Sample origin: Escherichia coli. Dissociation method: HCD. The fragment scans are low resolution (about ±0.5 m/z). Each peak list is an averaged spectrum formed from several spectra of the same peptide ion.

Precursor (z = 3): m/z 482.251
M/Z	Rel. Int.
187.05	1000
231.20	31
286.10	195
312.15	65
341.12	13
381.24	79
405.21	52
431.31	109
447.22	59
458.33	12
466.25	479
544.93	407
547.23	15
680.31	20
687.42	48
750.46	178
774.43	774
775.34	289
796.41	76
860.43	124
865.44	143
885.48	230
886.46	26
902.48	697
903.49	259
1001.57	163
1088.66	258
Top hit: VDAASVQLDDKQR - 0.99
Theoretical neutral mass: 1443.7318 Da
Peak assignments:
  431.31 y3
  774.43 y6
  902.48 y7
  1001.57 y8
  1088.66 y9
  544.93 y9^2+
  286.10 b3
  885.48 y7-NH3
  187.05 a2
  775.34 y6 isotope
  886.46 y7-NH3 isotope
  903.49 y7 isotope